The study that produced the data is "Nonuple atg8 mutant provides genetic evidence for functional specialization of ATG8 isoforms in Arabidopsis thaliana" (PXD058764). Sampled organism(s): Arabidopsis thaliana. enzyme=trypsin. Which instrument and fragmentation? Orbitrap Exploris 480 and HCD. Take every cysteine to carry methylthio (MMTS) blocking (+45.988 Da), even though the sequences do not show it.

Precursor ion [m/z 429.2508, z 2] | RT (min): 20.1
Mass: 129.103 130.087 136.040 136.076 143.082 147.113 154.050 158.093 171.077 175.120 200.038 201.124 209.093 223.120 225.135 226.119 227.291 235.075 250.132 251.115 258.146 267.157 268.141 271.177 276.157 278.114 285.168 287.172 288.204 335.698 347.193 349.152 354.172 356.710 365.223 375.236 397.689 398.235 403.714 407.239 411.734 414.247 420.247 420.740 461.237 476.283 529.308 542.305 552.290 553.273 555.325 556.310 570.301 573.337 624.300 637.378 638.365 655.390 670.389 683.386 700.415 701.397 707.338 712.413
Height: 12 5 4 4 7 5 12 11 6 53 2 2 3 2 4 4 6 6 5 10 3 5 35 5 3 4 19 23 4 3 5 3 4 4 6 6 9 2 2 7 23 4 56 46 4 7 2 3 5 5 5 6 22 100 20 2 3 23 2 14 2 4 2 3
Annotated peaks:
573.337: y5
420.247: parent-H2O++
175.120: y1
420.740: parent-NH3++
268.141: b2-NH3
287.172: y5++
655.390: a6
570.301: b5
285.168: b2
683.386: b6
158.093: y1-NH3
476.283: y4
556.310: y5-NH3
365.223: y6++
375.236: y3
552.290: b5-H2O
267.157: b2-H2O
553.273: b5-NH3
555.325: y5-H2O
271.177: y2-NH3
288.204: y2
356.710: y6-NH3++
712.413: y6-NH3
542.305: a5
201.124: int SI
Interpretation: QRPTSIR
Certainty: 99%
Modifications: none; Formula: C35H64N14O11; Calculated monoisotopic mass: 856.4879 Da; Cleavages seen: 6 of 6; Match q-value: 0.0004; Neutral mass: 856.487 Da; Residues whose order the peaks leave open: none